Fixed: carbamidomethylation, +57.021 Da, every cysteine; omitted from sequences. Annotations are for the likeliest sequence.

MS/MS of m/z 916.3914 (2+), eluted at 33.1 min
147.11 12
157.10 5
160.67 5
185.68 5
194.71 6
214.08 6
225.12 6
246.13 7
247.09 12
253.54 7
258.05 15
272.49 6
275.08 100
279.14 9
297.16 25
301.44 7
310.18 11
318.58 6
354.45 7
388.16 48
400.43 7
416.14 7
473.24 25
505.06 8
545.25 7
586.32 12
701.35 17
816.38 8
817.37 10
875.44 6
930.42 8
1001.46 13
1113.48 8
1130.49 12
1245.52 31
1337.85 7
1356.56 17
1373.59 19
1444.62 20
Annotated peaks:
147.11: y(1)+ +K
310.18: y(2)+ +Y
473.24: y(3)+ +Y
586.32: y(4)+ +L
701.35: y(5)+ +D
816.38: y(6)+ +D
930.42: y(7)+ +N
1001.46: y(8)+ +A
1130.49: y(9)+ +E
1245.52: y(10)+ +D
1373.59: y(11)+ +Q
1444.62: y(12)+ +A
275.08: b(2)+ +NC
388.16: b(3)+ +L
1113.48: y(9)-NH3+
1356.56: y(11)-NH3+
258.05: b(2)-NH3+
247.09: a(2)+
416.14: internal ANDD
ID: NCLAQDEANDDLYYK, confident
Mods: only the fixed ones; Error: -2.6 ppm; Bond coverage: 13 of 14; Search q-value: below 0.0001; Order not fixed by the main ion series: N1-C2

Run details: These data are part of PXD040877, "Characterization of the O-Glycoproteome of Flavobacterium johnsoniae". Source organism: Flavobacterium johnsoniae UW101. Conditions of this sample: strain: UW101; extract: SDS-PAGE gel bands, trypsin digest. Protease for the digest: trypsin. Spectra from Orbitrap Fusion Lumos.